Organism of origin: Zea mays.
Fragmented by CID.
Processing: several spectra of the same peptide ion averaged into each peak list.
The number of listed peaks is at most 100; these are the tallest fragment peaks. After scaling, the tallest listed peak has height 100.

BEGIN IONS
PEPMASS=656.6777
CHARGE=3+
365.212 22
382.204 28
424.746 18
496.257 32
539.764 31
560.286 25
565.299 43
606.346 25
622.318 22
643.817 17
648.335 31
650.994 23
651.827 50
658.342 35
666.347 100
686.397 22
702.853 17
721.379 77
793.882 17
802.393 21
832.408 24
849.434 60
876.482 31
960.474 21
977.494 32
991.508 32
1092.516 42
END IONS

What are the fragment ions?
[(365.21, "y3"), (382.20, "b7++"), (496.26, "b9++"), (560.29, "b10++"), (565.30, "b5"), (606.35, "y5"), (648.34, "b6-H2O"), (650.99, "p-NH3+++"), (651.83, "y11++"), (666.35, "b6"), (721.38, "y6"), (793.88, "b14-NH3++"), (802.39, "b14++"), (832.41, "y7-NH3"), (849.43, "y7"), (876.48, "b8"), (960.47, "y8-NH3"), (977.49, "y8"), (991.51, "b9"), (1092.52, "y9")]

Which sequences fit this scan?
KHEGITPLDQQDQLFAK (99%)

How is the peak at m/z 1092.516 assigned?
m/z 1092.516 corresponds to y9, i.e. the last 9 residues (DQQDQLFAK), charge 1+.